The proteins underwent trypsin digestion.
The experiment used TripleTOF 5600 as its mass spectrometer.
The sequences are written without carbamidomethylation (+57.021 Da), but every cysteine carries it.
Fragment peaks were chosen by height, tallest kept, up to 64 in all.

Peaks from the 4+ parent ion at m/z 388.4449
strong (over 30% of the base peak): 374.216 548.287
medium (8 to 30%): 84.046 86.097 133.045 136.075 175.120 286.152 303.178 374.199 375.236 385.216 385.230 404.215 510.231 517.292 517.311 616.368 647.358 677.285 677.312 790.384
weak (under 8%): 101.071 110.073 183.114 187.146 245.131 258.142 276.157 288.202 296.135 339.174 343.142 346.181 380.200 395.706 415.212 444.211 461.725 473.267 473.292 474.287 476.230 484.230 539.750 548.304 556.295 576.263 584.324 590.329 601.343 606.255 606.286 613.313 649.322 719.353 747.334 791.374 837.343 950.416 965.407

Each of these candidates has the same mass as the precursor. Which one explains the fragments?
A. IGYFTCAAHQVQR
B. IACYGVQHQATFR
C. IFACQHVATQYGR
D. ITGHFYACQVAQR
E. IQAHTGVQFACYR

D (ITGHFYACQVAQR). Compare the matched b and y ions: 2 for A, 2 for B, 1 for C, 10 for D and 1 for E.

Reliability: 99%
Peak assignments:
- 84.046: Imm-Q-17
- 86.097: Imm-L/I
- 101.071: Imm-Q
- 110.073: Imm-H
- 133.045: Imm-C(cam)
- 136.075: Imm-Y
- 175.120: y1
- 187.146: a2
- 286.152: y2-17
- 296.135: internal TGH
- 303.178: y2
- 374.216: y3
- 473.292: y4
- 539.750: b9^2
- 556.295: b5
- 584.324: y5-17
- 601.343: y5
- 719.353: b6
- 790.384: b7
- 950.416: b8